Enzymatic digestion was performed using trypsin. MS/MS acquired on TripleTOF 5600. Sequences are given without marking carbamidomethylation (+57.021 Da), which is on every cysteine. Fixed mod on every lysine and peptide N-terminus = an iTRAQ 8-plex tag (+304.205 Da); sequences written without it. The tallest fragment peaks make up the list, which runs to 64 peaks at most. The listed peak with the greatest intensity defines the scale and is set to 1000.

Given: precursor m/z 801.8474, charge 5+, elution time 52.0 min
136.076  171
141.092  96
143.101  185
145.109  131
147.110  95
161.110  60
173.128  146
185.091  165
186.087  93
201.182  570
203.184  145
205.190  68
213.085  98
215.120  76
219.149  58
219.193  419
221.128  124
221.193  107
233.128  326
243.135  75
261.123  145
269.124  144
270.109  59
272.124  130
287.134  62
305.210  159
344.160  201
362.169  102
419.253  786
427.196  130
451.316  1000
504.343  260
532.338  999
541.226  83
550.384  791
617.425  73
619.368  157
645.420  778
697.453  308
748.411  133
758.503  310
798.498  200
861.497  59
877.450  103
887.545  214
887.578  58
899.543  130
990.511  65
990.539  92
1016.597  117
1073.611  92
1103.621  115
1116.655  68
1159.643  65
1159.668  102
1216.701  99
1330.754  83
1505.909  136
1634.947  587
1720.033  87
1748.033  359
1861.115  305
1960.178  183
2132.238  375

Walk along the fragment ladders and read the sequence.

The 5+ precursor at m/z 801.8474 corresponds to a neutral mass of 4004.201 Da.

y-ion series, C-terminus onward, starting at 19.018 (water plus a proton):
y1 451.316: +432.298 = K(+304.21)
y2 550.384: +99.068 = V
y3 697.453: +147.069 = F
y4 798.498: +101.045 = T
y5 899.543: +101.045 = T
y7 1159.668: +260.125 = a gap, perhaps L/I + M(+15.99), or P + Y
Intact peptide (MH+) less the final y ion: 2845.54 = a gap, not read here

b fragments, read from the N-terminus, starting with one proton (1.007):
b1 419.253: +418.246 = N with the terminal +304.21
b2 532.338: +113.085 = L/I
b3 645.420: +113.082 = L/I
b4 758.503: +113.083 = L/I
b5 887.545: +129.042 = E
b6 1016.597: +129.052 = E
b7 1073.611: +57.014 = G
b8 1505.909: +432.298 = K(+304.21)
b9 1634.947: +129.038 = E
b10 1748.033: +113.086 = L/I
b11 1861.115: +113.082 = L/I
b12 1960.178: +99.063 = V
b14 2132.238: +172.060 = a gap, perhaps D + G

Across the two ladders, b 2132.238 to the complement of y 1159.668: 714.31 = a gap, not read here

From these steps alone: NLLLEEGKELLV(172.060 Da)(714.31 Da)(260.125 Da)TTFVK. I and L are not distinguished.

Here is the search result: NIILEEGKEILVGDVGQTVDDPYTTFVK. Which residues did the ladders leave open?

GD weighs 172.048, for the gap of 172.060.
VGQTVDD weighs 714.318, for the gap of 714.31.
PY weighs 260.116, for the gap of 260.125.
Its calculated mass is 4004.213 Da, and the precursor gives 4004.201.

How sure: 99%
Fragment matches:
* 136.076 = Imm-Y
* 185.091 = internal DP-CO
* 186.087 = internal GQ
* 213.085 = internal DP
* 233.128 = internal PY-CO
* 243.135 = internal LE
* 261.123 = internal PY
* 269.124 = internal GQT-H2O
* 272.124 = internal VGD
* 287.134 = internal GQT
* 305.210 = whole tag
* 344.160 = internal PYT-H2O
* 362.169 = internal PYT
* 419.253 = b1
* 451.316 = y1
* 504.343 = a2
* 532.338 = b2
* 550.384 = y2
* 617.425 = a3
* 619.368 = internal EGK
* 645.420 = b3
* 697.453 = y3
* 748.411 = internal EEGK
* 758.503 = b4
* 798.498 = y4
* 887.545 = b5
* 899.543 = y5
* 1016.597 = b6
* 1073.611 = b7
* 1159.668 = y7
* 1505.909 = b8
* 1634.947 = b9
* 1720.033 = a10
* 1748.033 = b10
* 1861.115 = b11
* 1960.178 = b12
* 2132.238 = b14